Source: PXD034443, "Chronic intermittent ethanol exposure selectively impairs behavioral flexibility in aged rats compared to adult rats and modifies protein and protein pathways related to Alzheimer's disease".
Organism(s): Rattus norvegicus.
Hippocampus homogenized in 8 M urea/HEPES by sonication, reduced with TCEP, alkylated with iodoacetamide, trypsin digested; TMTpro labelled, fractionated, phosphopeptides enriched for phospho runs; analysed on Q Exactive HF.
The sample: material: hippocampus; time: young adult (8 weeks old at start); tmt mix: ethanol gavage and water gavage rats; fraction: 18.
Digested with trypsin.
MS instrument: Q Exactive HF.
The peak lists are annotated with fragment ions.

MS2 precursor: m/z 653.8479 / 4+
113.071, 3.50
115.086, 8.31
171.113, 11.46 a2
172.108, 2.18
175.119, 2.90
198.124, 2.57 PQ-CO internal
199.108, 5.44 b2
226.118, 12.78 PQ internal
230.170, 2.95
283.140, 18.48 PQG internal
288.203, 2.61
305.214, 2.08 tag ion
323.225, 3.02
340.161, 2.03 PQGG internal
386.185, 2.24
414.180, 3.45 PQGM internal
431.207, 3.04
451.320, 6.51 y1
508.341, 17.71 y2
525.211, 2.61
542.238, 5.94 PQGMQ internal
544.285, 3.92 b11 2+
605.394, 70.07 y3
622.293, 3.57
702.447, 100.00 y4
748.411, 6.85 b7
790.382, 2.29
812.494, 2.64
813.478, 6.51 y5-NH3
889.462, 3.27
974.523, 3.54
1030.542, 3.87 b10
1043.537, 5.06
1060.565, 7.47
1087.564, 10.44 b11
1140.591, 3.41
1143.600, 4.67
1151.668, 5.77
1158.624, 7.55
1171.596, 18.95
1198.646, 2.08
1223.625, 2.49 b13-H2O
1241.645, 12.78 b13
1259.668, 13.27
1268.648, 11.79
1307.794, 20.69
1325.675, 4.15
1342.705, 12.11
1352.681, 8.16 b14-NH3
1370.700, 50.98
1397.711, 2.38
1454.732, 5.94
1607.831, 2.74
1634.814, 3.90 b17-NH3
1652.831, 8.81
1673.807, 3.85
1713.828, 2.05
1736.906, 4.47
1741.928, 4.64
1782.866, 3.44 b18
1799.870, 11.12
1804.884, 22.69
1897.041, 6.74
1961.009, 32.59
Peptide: TPPQRPAPQGGPGQPQGMQPPGK(+304.21) (prob. 90%)
Modifications: a TMTpro tag on K23
Formula: C107[13C]7H183N33[15N]2O33S
Precursor mass error: +0.4 ppm
Intensity explained: 50%
Cleavages seen: 10 of 22
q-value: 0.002
From protein: Synapsin-2 (Syn2, Q63537)
Protein positions: 449-471
Organism: Rattus norvegicus
Precursor neutral mass: 2611.362 Da
Order not fixed by the main ion series: T1-P2, P3-A7, P8-G10, P12-G13, Q14-M18